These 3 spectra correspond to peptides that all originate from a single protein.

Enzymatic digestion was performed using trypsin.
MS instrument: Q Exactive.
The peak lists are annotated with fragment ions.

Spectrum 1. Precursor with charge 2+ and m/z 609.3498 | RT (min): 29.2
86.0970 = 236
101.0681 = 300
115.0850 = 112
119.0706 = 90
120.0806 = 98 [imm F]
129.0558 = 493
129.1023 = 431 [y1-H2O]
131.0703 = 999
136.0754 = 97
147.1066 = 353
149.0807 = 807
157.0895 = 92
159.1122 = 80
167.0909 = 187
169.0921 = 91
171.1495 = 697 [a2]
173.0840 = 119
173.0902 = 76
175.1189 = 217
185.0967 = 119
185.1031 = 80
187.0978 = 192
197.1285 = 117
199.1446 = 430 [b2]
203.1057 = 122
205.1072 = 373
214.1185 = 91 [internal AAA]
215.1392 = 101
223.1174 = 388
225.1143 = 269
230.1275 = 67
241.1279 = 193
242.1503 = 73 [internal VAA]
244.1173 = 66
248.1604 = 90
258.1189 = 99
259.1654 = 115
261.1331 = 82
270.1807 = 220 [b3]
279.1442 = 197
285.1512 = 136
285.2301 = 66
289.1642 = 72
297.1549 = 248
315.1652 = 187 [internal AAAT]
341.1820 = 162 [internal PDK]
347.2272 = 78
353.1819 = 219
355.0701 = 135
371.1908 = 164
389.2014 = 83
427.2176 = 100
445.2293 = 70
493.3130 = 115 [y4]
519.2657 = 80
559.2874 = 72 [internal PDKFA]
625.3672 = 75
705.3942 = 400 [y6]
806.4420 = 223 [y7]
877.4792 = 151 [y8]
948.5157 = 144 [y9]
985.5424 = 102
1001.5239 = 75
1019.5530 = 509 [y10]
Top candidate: VVAAATPDKFAK (confidence 99%)

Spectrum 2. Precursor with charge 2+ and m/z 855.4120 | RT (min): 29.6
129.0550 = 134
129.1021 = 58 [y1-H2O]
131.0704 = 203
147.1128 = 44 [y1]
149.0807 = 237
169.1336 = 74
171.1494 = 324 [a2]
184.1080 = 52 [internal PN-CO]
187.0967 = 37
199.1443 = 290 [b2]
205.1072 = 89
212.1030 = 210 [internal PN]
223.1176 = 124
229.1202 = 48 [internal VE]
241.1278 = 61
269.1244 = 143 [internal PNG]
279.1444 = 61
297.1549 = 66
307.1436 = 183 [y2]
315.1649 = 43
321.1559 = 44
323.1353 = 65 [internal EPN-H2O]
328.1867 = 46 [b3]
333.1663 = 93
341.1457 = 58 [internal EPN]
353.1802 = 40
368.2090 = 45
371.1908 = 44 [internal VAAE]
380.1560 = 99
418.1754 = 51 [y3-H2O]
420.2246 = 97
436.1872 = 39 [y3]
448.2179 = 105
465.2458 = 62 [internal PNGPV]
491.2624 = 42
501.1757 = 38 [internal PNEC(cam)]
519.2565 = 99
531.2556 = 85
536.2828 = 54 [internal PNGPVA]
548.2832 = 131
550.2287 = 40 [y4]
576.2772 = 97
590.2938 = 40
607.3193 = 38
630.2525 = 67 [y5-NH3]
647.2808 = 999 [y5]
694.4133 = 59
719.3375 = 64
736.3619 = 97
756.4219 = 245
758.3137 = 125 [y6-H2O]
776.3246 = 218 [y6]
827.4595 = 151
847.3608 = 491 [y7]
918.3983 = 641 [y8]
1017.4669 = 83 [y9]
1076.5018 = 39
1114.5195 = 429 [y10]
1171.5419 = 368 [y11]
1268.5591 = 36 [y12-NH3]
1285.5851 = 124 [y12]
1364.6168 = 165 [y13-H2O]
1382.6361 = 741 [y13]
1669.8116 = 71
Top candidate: VVEPNGPVAAEPNEC(cam)K (confidence 99%)

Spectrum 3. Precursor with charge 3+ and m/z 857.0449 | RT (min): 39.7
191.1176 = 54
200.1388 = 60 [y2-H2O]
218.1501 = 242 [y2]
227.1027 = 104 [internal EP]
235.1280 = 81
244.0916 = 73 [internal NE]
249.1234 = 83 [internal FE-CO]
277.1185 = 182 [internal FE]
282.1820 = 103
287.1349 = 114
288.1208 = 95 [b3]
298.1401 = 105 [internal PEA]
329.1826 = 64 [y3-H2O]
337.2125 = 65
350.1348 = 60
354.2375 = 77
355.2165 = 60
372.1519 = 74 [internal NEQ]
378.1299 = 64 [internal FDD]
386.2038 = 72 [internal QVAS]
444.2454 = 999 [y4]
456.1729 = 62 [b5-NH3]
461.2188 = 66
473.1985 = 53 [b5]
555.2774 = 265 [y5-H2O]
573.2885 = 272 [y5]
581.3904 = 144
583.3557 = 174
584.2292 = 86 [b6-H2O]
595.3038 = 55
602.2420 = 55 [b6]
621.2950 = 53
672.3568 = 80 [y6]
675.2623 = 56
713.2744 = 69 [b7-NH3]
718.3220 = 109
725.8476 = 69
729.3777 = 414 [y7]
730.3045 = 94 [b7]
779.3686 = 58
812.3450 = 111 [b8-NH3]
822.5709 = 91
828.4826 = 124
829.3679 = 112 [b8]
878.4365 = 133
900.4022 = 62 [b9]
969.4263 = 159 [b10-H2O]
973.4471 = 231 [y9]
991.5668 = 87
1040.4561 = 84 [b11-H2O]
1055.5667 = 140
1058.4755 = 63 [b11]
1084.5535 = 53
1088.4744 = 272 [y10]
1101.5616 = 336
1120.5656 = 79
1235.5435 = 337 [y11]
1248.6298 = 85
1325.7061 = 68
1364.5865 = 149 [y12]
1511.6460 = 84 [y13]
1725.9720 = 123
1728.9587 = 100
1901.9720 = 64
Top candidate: SAEANEQVASAFEFDDEGVEPEAK (confidence 99%)

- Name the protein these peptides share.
  Uncharacterized protein (LOC112273308, A0A7I4C3X3, Physcomitrium patens).